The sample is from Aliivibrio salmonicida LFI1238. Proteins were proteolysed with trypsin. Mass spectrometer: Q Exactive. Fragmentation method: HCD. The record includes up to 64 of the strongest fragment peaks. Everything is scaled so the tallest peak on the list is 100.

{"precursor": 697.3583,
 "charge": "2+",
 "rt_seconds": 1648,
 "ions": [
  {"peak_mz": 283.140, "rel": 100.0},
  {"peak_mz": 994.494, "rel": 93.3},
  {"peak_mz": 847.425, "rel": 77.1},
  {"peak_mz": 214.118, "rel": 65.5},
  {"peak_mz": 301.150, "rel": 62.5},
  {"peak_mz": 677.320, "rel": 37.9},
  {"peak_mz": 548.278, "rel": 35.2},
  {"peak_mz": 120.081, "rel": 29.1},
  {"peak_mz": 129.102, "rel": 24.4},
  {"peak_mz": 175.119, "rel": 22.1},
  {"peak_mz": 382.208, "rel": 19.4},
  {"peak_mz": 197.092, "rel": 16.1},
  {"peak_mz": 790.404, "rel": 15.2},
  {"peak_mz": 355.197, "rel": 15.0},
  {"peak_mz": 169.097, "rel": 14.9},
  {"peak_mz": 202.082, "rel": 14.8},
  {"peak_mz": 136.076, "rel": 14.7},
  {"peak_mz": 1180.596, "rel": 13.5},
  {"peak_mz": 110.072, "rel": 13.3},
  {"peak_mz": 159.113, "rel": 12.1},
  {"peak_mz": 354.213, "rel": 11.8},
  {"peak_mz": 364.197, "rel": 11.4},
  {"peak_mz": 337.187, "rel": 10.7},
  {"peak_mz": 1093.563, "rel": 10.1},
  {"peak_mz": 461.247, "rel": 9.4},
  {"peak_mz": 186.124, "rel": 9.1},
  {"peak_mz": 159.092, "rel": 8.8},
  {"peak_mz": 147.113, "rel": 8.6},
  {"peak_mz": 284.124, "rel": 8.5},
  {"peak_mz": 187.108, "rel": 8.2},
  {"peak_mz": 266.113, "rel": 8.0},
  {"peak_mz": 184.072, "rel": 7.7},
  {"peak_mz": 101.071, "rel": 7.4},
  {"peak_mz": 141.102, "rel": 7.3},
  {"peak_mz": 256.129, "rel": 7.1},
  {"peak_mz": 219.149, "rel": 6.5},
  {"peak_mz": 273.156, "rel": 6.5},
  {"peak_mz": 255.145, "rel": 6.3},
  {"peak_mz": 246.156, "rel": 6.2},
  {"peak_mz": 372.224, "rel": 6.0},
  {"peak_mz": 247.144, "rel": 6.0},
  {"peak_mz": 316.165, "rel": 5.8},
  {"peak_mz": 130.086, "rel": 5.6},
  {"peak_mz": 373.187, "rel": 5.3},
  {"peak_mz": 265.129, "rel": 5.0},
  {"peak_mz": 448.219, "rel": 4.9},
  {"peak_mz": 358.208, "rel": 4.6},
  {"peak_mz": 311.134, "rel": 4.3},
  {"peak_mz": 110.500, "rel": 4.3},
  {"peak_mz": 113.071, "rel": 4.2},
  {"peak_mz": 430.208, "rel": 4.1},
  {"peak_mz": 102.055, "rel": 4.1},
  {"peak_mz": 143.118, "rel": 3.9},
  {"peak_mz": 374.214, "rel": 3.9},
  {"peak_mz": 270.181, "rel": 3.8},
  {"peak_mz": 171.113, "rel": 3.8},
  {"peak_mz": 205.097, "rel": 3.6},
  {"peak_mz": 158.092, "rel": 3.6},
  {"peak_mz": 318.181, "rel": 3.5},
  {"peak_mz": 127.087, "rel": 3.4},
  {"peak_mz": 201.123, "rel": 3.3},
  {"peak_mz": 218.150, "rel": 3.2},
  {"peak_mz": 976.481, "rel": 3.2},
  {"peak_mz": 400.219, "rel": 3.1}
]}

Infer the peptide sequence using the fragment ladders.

For precursor m/z 697.3583 and charge 2+: neutral mass 1392.702 Da.

From the C-terminus, the y series, with water plus one proton (19.018) as its origin:
y1 175.119: +156.101 = R
y2 246.156: +71.037 = A
y3 374.214: +128.058 = Q
y4 461.247: +87.033 = S
y5 548.278: +87.031 = S
y6 677.320: +129.042 = E
y7 790.404: +113.084 = L/I
y8 847.425: +57.021 = G
y9 994.494: +147.069 = F
y10 1093.563: +99.069 = V
y11 1180.596: +87.033 = S
What remains between the final y ion and the whole peptide (MH+)? 213.11 = a gap (could be G + R, or N + V, in either order)

Start at 1.007 (a proton) and follow the b series from the N-terminus:
b2 214.118: +213.111 = a gap (could be G + R, or N + V, in either order)
b3 301.150: +87.032 = S
b4 400.219: +99.069 = V

Reading, N- to C-terminus: [213.111]SVFGLESSQAR (unresolved stretches are given as masses). L stands for leucine or isoleucine, which have the same mass.

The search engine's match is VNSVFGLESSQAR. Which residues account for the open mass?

213.111 = VN (calculated 213.111)
Its calculated mass is 1392.700 Da, and the precursor gives 1392.702.

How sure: 99%
Marked peaks:
immonium Q: 101.071
immonium E: 102.055
immonium F: 120.081
internal GL-CO: 143.118
y1-NH3: 158.092
internal SV-CO: 159.113
internal SV-H2O: 169.097
internal GL: 171.113
y1: 175.119
internal NS-H2O: 184.072
a2: 186.124
internal SV: 187.108
b2-NH3: 197.092
internal NS: 202.082
internal FG: 205.097
b2: 214.118
internal VF-CO: 219.149
y2: 246.156
internal VF: 247.144
a3: 273.156
b3-H2O: 283.140
b3-NH3: 284.124
b3: 301.150
internal FGL: 318.181
a4: 372.224
y3: 374.214
b4-H2O: 382.208
b4: 400.219
internal NSVF: 448.219
y4: 461.247
y5: 548.278
y6: 677.320
y7: 790.404
y8: 847.425
y9-H2O: 976.481
y9: 994.494
y10: 1093.563
y11: 1180.596